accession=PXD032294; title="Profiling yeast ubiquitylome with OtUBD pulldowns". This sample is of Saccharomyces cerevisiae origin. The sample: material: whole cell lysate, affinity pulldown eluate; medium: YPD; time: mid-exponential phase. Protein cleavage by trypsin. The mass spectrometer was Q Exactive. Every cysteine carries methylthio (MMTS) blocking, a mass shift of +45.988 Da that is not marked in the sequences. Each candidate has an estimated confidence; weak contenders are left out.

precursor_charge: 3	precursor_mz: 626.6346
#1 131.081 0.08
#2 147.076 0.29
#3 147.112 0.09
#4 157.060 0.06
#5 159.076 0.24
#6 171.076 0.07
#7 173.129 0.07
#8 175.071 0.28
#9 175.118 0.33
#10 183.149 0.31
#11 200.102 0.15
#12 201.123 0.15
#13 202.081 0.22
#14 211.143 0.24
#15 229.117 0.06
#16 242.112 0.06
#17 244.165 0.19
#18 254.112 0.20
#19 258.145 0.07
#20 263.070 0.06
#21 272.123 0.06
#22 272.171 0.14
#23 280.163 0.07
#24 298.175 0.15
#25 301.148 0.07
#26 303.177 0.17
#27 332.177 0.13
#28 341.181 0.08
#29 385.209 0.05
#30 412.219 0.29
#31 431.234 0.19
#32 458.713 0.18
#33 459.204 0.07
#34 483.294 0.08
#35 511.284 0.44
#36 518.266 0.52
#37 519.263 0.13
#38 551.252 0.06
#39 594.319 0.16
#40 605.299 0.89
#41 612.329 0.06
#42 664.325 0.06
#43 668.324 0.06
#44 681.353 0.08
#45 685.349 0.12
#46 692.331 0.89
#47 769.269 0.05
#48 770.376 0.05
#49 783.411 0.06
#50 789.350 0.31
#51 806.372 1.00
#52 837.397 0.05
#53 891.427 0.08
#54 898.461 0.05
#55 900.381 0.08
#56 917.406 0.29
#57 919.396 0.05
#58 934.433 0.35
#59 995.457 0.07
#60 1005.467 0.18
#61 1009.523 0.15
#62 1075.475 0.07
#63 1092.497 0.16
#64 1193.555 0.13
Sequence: SSPLSNVTSAQNSSSQQR (99%)
Mods: none; Chemical formula: C73H124N26O32; Calculated mass: 1876.8875 Da; Precursor mass error: -2.9 ppm; Cleavages seen: 14 of 17; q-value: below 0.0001; Source protein: Transcriptional activator of sulfur metabolism MET4 (MET4, P32389); Taxon: Saccharomyces cerevisiae
What each peak is:
#1 131.081 0.08 [internal SA-CO]
#2 147.076 0.29 [a2]
#3 147.112 0.09 [n/a]
#4 157.060 0.06 [b2-H2O]
#5 159.076 0.24 [internal SA]
#6 171.076 0.07 [n/a]
#7 173.129 0.07 [internal LS-CO]
#8 175.071 0.28 [b2]
#9 175.118 0.33 [y1]
#10 183.149 0.31 [internal PL-CO]
#11 200.102 0.15 [internal AQ]
#12 201.123 0.15 [internal LS]
#13 202.081 0.22 [internal SN]
#14 211.143 0.24 [internal PL]
#15 229.117 0.06 [n/a]
#16 242.112 0.06 [n/a]
#17 244.165 0.19 [n/a]
#18 254.112 0.20 [b3-H2O]
#19 258.145 0.07 [n/a]
#20 263.070 0.06 [n/a]
#21 272.123 0.06 [b3]
#22 272.171 0.14 [n/a]
#23 280.163 0.07 [internal SPL-H2O]
#24 298.175 0.15 [internal SPL]
#25 301.148 0.07 [internal SNV]
#26 303.177 0.17 [y2]
#27 332.177 0.13 [n/a]
#28 341.181 0.08 [n/a]
#29 385.209 0.05 [b4]
#30 412.219 0.29 [internal PLSN]
#31 431.234 0.19 [y3]
#32 458.713 0.18 [y8-H2O^2]
#33 459.204 0.07 [y8-NH3^2]
#34 483.294 0.08 [n/a]
#35 511.284 0.44 [internal PLSNV]
#36 518.266 0.52 [y4]
#37 519.263 0.13 [n/a]
#38 551.252 0.06 [n/a]
#39 594.319 0.16 [n/a]
#40 605.299 0.89 [y5]
#41 612.329 0.06 [internal PLSNVT]
#42 664.325 0.06 [n/a]
#43 668.324 0.06 [b7-NH3]
#44 681.353 0.08 [n/a]
#45 685.349 0.12 [b7]
#46 692.331 0.89 [y6]
#47 769.269 0.05 [n/a]
#48 770.376 0.05 [n/a]
#49 783.411 0.06 [n/a]
#50 789.350 0.31 [y7-NH3]
#51 806.372 1.00 [y7]
#52 837.397 0.05 [n/a]
#53 891.427 0.08 [n/a]
#54 898.461 0.05 [n/a]
#55 900.381 0.08 [n/a]
#56 917.406 0.29 [y8-NH3]
#57 919.396 0.05 [n/a]
#58 934.433 0.35 [y8]
#59 995.457 0.07 [n/a]
#60 1005.467 0.18 [y9]
#61 1009.523 0.15 [n/a]
#62 1075.475 0.07 [y10-NH3]
#63 1092.497 0.16 [y10]
#64 1193.555 0.13 [y11]